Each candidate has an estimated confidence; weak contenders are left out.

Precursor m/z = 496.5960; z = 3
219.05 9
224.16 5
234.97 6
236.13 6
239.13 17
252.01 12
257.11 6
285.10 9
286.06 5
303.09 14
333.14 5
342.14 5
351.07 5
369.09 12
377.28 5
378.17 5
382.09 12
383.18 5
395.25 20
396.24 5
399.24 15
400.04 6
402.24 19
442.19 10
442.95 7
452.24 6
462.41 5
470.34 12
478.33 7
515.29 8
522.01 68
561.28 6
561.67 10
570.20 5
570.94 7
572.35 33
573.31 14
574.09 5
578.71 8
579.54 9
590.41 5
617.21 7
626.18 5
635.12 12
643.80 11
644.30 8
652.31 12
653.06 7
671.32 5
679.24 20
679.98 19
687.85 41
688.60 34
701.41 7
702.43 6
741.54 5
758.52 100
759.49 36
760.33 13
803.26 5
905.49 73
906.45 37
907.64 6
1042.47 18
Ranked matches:
  IAFNHFGEGLVQR	0.99
PTMs: none
Formula: C68H102N20O18
Calculated monoisotopic mass: 1486.7681 Da
Intensity explained: 55%
Bonds covered: 11 of 12
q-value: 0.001
Ion assignments:
758.52 → y7
905.49 → y8
522.01 → y9^2
687.85 → y12^2
906.45 → y8+i
759.49 → y7+i
572.35 → y5
402.24 → y3
1042.47 → y9
303.09 → y2
573.31 → y5+i
652.31 → y11^2
643.80 → y11-17^2 or y11-18^2
285.10 → y2-18
578.71 → y10^2
515.29 → y4
701.41 → y6

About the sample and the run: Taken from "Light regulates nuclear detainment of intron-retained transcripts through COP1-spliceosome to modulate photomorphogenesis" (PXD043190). The analysed material came from Arabidopsis thaliana. Experimental condition: genotype: DCS6 overexpression (YFP tag); treatment: immunoprecipitation bait DCS6 (YFP tag). Proteolysis: trypsin. Measured on Orbitrap Fusion (HCD). Fragment m/z values are accurate only to about 0.5.